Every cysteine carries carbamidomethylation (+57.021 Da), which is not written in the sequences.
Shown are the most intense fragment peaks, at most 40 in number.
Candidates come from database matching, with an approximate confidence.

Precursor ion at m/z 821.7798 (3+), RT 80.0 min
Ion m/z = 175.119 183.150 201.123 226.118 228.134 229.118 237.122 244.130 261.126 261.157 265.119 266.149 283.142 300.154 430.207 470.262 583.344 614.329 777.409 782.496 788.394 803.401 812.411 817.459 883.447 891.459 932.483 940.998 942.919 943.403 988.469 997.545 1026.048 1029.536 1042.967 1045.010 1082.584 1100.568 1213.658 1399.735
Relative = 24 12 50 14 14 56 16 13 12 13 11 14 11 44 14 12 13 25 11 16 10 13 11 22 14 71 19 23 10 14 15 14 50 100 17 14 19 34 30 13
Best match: DLALGLVPGDRLVEINGQNVENK
Confidence in the match: 0.90
Formula: C106H179N31O36 | Error: +1.9 ppm | Cleavages seen: 8 of 22 | Source protein: Unconventional myosin-XVIIIa (Myo18a, Q9JMH9) | Protein positions: 265-287 | Organism: Mus musculus
Annotated peaks:
891.459: y16++
229.118: b2
1026.048: y19++
201.123: a2
300.154: b3
940.998: y17++
932.483: y17-NH3++
1082.584: y20++
228.134: int. IN
997.545: y18++
261.157: y2
244.130: y2-NH3
583.344: b6
470.262: b5
788.394: y7
Likely co-fragmented peptide: DKWLAPDGLIFPDR (2+, m/z 821.93): y1 175.119, b3 430.207, b5 614.329, y7 817.459, y9 1029.536, y10 1100.568, y11 1213.658, y12 1399.735

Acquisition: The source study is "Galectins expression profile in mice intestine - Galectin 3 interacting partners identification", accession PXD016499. This sample is of Mus musculus origin. Proteins were subjected to digestion with trypsin. Precursors were fragmented using HCD.